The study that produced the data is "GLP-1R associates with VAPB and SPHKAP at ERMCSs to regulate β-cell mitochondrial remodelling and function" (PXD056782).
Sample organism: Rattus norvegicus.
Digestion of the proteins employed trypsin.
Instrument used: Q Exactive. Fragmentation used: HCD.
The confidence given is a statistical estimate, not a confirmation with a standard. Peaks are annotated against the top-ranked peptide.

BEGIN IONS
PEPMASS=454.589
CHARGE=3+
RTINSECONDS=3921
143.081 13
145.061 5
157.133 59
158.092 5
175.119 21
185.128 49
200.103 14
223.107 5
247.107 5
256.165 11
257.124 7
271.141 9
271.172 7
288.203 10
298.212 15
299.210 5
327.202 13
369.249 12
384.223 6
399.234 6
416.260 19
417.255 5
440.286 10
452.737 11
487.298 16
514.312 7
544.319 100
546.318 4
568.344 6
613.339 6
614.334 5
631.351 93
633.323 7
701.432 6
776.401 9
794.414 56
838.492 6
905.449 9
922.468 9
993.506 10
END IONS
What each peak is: 175.119 [y1 +R], 288.203 [y2 +I], 416.260 [y3 +Q], 487.298 [y4 +A], 544.319 [y5 +G], 631.351 [y6 +S], 794.414 [y7 +Y], 922.468 [y8 +Q], 993.506 [y9 +A], 185.128 [b2 +AL], 298.212 [b3 +I], 369.249 [b4 +A], 440.286 [b5 +A], 568.344 [b6 +Q], 158.092 [y1-NH3], 399.234 [y3-NH3], 613.339 [y6-H2O], 776.401 [y7-H2O], 905.449 [y8-NH3], 452.737 [y8-H2O 2+], 157.133 [a2], 143.081 [int. AA], 145.061 [int. SG], 200.103 [int. AQ], 256.165 [int. IAA], 257.124 [int. GAQ], 271.141 [int. AAQ], 384.223 [int. IAAQ]
Putative IDs: {"ALIAAQYSGAQIR": 0.99}
Molecular formula: C60H100N18O18; Calculated monoisotopic mass: 1360.7463 Da; Bonds covered: 11 of 12; Neutral mass: 1360.745 Da; Stretches of unproven order: A1-L2